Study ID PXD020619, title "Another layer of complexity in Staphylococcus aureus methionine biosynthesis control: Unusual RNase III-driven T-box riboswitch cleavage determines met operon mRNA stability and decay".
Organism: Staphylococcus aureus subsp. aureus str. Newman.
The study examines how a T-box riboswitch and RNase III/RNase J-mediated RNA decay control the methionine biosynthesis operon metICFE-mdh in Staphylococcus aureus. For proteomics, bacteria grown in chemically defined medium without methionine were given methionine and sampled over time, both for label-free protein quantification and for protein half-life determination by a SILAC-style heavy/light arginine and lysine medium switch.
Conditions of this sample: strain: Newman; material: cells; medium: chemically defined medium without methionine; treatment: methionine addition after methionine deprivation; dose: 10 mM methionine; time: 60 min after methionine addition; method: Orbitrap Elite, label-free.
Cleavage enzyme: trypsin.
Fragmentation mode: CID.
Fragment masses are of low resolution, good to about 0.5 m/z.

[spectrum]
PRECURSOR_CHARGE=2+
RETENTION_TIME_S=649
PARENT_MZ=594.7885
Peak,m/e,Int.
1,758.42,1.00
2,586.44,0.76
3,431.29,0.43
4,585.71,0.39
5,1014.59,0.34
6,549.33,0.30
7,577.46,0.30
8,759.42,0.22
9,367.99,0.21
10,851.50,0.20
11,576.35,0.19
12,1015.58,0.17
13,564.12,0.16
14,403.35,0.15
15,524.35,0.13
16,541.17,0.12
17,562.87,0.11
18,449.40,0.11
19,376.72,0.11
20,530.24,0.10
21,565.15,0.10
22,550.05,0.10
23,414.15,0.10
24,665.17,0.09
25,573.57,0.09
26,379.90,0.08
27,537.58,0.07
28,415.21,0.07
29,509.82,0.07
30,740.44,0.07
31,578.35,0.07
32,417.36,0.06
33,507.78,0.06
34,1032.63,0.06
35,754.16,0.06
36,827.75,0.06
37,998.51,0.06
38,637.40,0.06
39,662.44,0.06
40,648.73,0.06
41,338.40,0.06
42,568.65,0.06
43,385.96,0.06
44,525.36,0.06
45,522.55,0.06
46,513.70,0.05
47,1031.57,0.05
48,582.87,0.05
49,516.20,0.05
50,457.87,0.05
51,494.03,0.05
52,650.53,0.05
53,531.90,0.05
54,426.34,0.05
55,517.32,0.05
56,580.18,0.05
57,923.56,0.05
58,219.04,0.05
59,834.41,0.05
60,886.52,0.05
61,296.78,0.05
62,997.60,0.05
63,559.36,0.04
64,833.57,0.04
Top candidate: [Carbamidomethyl]-C[Carbamidomethyl]GRPHSVYR
ID confidence: moderate, 65%
Runners-up: other [very weak, 35%]
Peak assignments:
y2	338.40
b6²⁺	376.72
y6²⁺	379.90
a3	403.35
b3-NH3	414.15
b3	431.29
y7²⁺	457.87
y4	524.35
y4 M+1	525.36
prec-H2O²⁺	585.71
a5	637.40
y6-H2O	740.44
y6	758.42
y6 M+1	759.42
b7-NH3	834.41
b7	851.50
b8-NH3	997.60
b8	1014.59
b8 M+1	1015.58